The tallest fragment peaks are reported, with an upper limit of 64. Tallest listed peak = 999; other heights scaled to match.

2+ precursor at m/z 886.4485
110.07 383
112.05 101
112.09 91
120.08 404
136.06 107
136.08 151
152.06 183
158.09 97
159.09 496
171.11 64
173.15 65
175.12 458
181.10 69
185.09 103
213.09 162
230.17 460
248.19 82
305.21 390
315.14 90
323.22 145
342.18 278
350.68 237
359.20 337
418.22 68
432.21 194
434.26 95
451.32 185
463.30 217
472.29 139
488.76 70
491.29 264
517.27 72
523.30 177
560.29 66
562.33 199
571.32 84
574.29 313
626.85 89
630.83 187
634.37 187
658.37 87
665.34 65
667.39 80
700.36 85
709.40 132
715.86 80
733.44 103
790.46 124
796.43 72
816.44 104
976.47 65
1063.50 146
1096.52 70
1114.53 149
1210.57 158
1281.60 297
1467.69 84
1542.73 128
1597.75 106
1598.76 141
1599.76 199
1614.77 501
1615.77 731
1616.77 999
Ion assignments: 112.09 (immonium R-NH3), 120.08 (immonium F), 158.09 (y1-NH3), 159.09 (immonium W), 175.12 (y1), 305.21 (intact tag), 342.18 (y3-NH3), 359.20 (y3), 463.30 (a1), 472.29 (y4), 491.29 (b1), 562.33 (b2), 658.37 (y5), 709.40 (b3), 796.43 (b4), 816.44 (y7), 976.47 (y8), 1063.50 (y9), 1096.52 (b7-H2O), 1114.53 (b7), 1210.57 (y10), 1281.60 (y11)
Top hit: (tmtpro)-WAFSC(cam)GTWLPSR [0.99]
Mods: a TMTpro tag on the N-terminus and carbamidomethylation on C5 | Formula: C76[13C]7H119N19[15N]2O20S | Precursor error: -0.7 ppm | Explained intensity: 38% | Bonds covered: 9 of 11 | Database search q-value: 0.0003 | Organism: Homo sapiens | Measured neutral mass: 1770.882 Da

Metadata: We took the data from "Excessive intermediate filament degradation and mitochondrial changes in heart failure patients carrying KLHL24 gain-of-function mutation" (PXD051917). The biological source of the sample is Homo sapiens. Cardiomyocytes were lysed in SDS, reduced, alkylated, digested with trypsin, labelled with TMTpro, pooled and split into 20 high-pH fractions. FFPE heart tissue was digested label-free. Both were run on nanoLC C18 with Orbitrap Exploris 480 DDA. The protease here was trypsin. The measurements used Orbitrap Exploris 480 as the mass spectrometer and HCD for fragmentation.